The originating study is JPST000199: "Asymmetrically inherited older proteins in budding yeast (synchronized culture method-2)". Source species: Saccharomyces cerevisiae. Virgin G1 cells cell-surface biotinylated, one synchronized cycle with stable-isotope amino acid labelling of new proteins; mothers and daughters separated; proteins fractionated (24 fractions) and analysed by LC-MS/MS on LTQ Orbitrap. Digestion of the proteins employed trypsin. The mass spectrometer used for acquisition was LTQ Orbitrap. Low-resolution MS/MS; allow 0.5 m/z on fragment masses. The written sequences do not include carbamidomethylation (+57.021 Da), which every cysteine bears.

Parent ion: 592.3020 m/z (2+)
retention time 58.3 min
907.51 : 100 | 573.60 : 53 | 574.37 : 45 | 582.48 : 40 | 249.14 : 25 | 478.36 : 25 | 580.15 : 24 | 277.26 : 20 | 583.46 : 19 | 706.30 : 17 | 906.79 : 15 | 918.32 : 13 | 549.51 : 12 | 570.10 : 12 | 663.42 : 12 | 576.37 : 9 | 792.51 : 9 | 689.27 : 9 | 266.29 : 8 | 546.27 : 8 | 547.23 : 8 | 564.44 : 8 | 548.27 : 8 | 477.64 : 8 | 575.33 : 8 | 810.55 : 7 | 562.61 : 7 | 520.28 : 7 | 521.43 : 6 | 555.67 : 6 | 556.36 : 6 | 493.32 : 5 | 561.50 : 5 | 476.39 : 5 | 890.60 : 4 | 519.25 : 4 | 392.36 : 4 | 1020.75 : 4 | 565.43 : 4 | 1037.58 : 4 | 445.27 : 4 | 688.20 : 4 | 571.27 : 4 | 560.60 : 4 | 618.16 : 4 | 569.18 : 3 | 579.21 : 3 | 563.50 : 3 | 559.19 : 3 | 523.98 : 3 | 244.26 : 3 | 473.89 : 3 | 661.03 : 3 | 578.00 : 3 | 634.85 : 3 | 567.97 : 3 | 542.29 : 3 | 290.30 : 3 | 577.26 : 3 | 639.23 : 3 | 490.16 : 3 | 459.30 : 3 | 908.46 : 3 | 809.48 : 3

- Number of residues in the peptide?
  Residue count: 10.

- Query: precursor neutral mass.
  Neutral mass = 2 × (m/z − 1.00728) = 1182.589 Da.

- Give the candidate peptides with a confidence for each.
  YIDENAPDLK[+6.0201]
Reliability: 0.99

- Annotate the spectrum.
  266.29	y(2)+
478.36	y(4)+
549.51	y(5)+
663.42	y(6)+
792.51	y(7)+
907.51	y(8)+
277.26	b(2)+
392.36	b(3)+
706.30	b(6)+
918.32	b(8)+
689.27	b(6)-NH3+
249.14	a(2)+
493.32	a(4)+
908.46	y(8)+ 13C